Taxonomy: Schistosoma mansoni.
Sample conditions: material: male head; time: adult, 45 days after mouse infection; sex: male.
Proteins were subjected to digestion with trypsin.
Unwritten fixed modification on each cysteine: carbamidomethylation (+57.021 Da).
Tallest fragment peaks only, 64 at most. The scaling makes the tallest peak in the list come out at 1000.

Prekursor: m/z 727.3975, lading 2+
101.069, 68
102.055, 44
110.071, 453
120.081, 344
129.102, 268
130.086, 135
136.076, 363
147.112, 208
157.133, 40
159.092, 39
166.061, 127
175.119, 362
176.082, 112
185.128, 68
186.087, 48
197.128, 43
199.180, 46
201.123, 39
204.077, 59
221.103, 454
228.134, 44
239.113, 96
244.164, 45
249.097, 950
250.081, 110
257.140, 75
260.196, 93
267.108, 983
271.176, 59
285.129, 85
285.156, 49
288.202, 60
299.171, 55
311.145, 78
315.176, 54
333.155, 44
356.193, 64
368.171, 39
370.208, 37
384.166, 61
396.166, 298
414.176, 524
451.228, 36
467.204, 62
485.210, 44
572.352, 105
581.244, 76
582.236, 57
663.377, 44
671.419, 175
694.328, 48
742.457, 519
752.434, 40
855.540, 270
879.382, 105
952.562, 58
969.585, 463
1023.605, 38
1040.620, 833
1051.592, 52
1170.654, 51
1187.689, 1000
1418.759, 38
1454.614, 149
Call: EHFANLAVNAVLR
Assignment confidence: confident
Mods: none
Elemental formula: C65H104N20O18
Theoretical neutral mass: 1452.7837 Da
Intensity explained: 73%
Protein: T-complex protein 1 subunit beta (G4VQK1)
Organism: Schistosoma mansoni
Residues the ladder does not order: E1-H2, N9-V11
Matched peaks: 102.055 = a1, 110.071 = immonium H, 120.081 = immonium F, 157.133 = int. LA-28, 175.119 = y1, 185.128 = int. LA, 186.087 = int. AN, 228.134 = int. NL, 239.113 = a2, 249.097 = b2-18, 267.108 = b2, 271.176 = y2-17, 285.156 = int. AVN, 288.202 = y2, 299.171 = int. ANL, 333.155 = int. FAN, 356.193 = int. AVNA, 370.208 = int. ANLA, 396.166 = b3-18, 414.176 = b3, 467.204 = b4-18, 485.210 = b4, 572.352 = y5, 581.244 = b5-18, 671.419 = y6, 694.328 = b6-18, 742.457 = y7, 855.540 = y8, 952.562 = y9-17, 969.585 = y9, 1040.620 = y10, 1170.654 = y11-17, 1187.689 = y11